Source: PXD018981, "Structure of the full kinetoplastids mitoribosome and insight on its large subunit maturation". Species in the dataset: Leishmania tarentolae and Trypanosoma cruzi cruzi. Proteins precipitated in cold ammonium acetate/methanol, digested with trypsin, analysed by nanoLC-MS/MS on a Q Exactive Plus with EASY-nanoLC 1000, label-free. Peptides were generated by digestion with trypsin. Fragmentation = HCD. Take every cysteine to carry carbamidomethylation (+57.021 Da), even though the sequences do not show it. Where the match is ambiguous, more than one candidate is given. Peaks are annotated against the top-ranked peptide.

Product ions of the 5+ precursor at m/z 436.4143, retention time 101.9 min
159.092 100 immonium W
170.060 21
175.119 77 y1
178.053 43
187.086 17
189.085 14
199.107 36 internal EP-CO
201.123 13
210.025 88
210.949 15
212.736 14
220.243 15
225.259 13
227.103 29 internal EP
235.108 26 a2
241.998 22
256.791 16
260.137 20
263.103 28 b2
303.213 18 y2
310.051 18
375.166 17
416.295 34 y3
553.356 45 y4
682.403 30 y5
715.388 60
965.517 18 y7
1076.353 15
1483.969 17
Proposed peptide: FDTWNEKYEPWEHLKR
Confidence: 0.90
Formula: C102H140N26O28
Calculated monoisotopic mass: 2177.0330 Da
Precursor error: +1.0 ppm
Share of listed intensity explained: 50%
Backbone bonds with an ion: 7 of 15
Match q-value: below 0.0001
Measured neutral mass: 2177.035 Da
Order not fixed by the main ion series: F1-D2, T3-E9, P10-W11